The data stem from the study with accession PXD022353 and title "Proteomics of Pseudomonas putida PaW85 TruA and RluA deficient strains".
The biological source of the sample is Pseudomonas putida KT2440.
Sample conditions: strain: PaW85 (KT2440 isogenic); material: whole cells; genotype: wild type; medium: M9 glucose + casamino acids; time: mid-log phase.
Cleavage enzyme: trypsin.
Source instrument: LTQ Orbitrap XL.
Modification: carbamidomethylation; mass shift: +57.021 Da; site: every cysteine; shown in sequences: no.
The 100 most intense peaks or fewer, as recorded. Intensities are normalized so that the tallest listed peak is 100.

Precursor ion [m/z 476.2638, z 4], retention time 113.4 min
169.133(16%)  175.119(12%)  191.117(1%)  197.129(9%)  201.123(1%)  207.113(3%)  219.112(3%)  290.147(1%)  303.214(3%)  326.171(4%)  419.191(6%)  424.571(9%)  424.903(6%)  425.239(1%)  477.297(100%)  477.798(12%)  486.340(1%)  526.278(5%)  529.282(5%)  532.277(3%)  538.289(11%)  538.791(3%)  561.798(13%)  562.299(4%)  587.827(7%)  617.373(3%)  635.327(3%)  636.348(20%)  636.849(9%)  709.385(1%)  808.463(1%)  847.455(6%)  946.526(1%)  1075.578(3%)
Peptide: FAAEIVPVEVTEGKEKR
Posterior probability: 99%
Also possible: none close
Modified residues: none
Chemical formula: C85H140N22O27
Share of listed intensity explained: 50%
Cleavages seen: 12 of 16
Protein match: Acetyl-CoA acetyltransferase (PP_2215, Q88KS4)
Residues: 200-216
Taxon: Pseudomonas putida
Measured neutral mass: 1901.026 Da
Order not shown by the fragments: F1-A2, T11-E12, G13-E15
Ions assigned:
mz,ion
175.119,y1 +R
303.214,y2 +K
617.373,y5 +GKE
847.455,y7 +TE
946.526,y8 +V
1075.578,y9 +E
538.289,y9^2+
587.827,y10^2+ +V
636.348,y11^2+ +P
424.571,y11^3+
219.112,b2 +FA
290.147,b3 +A
419.191,b4 +E
532.277,b5 +I
529.282,y9-H2O^2+
191.117,a2
169.133,int. VP-CO
197.129,int. VP
201.123,int. VT
326.171,int. PVE
425.239,int. VPVE
424.903,y11^3+ isotope
538.791,y9^2+ isotope
636.849,y11^2+ isotope